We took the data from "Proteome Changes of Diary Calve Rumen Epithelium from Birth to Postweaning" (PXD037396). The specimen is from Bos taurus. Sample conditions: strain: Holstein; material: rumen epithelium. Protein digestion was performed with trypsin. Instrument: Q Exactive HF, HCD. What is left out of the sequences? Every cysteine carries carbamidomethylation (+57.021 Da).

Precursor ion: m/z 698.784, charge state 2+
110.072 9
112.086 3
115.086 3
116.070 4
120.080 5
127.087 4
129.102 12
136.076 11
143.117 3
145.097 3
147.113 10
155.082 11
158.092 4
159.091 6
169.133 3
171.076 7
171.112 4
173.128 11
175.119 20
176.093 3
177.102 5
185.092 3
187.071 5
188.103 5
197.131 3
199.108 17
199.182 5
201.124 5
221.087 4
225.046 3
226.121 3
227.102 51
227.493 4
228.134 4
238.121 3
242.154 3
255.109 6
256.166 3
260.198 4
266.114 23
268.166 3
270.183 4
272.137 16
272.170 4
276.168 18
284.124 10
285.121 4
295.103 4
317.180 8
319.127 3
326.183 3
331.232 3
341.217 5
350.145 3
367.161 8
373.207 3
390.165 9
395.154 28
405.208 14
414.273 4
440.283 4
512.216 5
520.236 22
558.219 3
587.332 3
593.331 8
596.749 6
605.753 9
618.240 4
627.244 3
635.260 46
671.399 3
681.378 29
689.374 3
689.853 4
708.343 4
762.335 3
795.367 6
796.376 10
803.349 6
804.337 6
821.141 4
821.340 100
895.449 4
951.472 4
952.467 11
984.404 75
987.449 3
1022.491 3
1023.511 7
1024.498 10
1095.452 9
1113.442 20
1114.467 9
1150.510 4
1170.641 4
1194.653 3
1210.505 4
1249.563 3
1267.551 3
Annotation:
  175.12 y1
  276.17 y2
  405.21 y3
  520.24 y4
  635.26 y5
  821.34 y6
  984.40 y7
  1113.44 y8
  1210.51 y9
  605.75 y9^2
  187.07 b2
  284.12 b3
  158.09 y1-NH3
  618.24 y5-NH3
  596.75 y9-H2O^2
  266.11 b3-H2O
  395.15 b4-H2O
  558.22 b5-H2O
  127.09 int GP-CO
  155.08 int GP
  199.11 int PE-CO
  227.10 int PE
  390.17 int PEY
  112.09 R-NH3 immonium
  136.08 Y immonium
  159.09 W immonium
Match: EGPEYWDDETR
Confidence in the match: high
Formula: C60H81N15O24
Calculated mass: 1395.5579 Da
Matched intensity: 57%
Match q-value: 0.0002
Precursor neutral mass: 1395.553 Da
Order not shown by the fragments: E1-G2